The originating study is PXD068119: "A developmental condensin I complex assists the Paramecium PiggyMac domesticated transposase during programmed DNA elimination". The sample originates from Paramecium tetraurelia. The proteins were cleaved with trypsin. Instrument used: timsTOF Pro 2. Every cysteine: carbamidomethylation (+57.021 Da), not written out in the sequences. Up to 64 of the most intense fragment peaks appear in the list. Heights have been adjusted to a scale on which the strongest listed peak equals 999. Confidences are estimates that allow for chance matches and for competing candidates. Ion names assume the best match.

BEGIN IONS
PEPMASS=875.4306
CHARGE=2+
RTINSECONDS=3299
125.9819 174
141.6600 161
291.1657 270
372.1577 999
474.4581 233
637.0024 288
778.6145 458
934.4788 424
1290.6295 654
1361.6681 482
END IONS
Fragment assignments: 291.1657 y3 +SGK, 934.4788 y9, 1290.6295 y13, 1361.6681 y14 +A, 372.1577 b3-17
Likeliest peptide: QIM[Oxidation]ADGAIGAECIISGK (0.90)
Chemical formula: C72H124N20O26S2 | Calculated mass: 1748.8437 Da | Error: +1.7 ppm | Share of listed intensity explained: 68% | Cleavages seen: 4 of 16 | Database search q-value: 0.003 | Observed mass: 1748.847 Da | Residues the ladder does not order: Q1-M3, D5-I8, G9-I14, S15-K17